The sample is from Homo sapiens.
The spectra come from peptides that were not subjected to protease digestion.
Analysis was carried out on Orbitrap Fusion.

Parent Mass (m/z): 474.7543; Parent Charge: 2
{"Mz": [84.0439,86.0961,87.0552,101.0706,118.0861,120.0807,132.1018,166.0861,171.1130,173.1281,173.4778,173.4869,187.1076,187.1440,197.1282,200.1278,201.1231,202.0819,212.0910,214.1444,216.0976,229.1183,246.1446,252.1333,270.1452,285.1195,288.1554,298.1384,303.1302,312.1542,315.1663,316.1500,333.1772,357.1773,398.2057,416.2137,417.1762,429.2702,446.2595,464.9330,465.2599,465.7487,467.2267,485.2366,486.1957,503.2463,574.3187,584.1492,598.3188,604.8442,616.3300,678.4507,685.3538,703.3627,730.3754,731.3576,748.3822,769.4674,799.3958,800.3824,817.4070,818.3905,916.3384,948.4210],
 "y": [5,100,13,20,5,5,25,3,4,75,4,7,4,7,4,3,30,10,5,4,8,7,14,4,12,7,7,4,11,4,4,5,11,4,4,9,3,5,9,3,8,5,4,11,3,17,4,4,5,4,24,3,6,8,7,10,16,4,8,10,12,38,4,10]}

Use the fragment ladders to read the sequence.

The precursor at m/z 474.7543, charge 2+, has a neutral mass of 947.494 Da.

From a start of water plus a proton (19.018), the y ions read from the C-terminal end:
y1 132.1018: +113.0840 = L/I
y2 246.1446: +114.0428 = N
y3 333.1772: +87.0326 = S
y4 446.2595: +113.0823 = L/I
y5 574.3187: +128.0592 = Q
y7 748.3822: +174.0635 = maybe A + C, or S + S; order not shown
End of the y ladder to MH+: 200.12 = maybe L/I + S, or T + V; order not shown

b series, N-terminal end first, starting from the mass of a proton (1.007):
b2 201.1231: +200.1158 = maybe L/I + S, or T + V; order not shown
b3 288.1554: +87.0323 = S
b5 503.2463: +215.0909 = maybe N + T, or Q + S; order not shown
b6 616.3300: +113.0837 = L/I
b7 703.3627: +87.0327 = S
b8 817.4070: +114.0443 = N
Last b ion to MH+ minus water: 113.08 = L/I

The complement of y 574.3187 lies 87.03 from b 288.1554: S

Result: <gap 200.1158>SSQLSNL, incomplete where a mass is shown. I and L are not distinguished.

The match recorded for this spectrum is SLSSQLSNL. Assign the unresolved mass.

SL accounts for the 200.1158 gap (calc. 200.116).
Whole peptide: calculated 947.492 Da, measured 947.494.

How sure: 99%
Ion assignments: 86.0961: immonium L/I; 173.1281: a(2); 201.1231: b(2); 132.1018: y(1); 616.3300: b(6); 101.0706: immonium Q; 503.2463: b(5); 748.3822: y(7); 246.1446: y(2); 87.0552: immonium N; 817.4070: b(8); 270.1452: b(3)-H2O; 333.1772: y(3); 485.2366: b(5)-H2O; 303.1302: internal SSQ; 731.3576: y(7)-NH3; 800.3824: b(8)-NH3; 202.0819: internal SN; 416.2137: internal LSSQ; 446.2595: y(4); 799.3958: b(8)-H2O; 216.0976: internal SQ; 703.3627: b(7); 730.3754: y(7)-H2O; 229.1183: y(2)-NH3; 288.1554: b(3); 285.1195: internal SSQ-H2O; 685.3538: b(7)-H2O; 598.3188: b(6)-H2O; 84.0439: immonium Q-NH3; 316.1500: y(3)-NH3; 465.7487: p-H2O++; 574.3187: y(5); 315.1663: y(3)-H2O; 357.1773: b(4)-H2O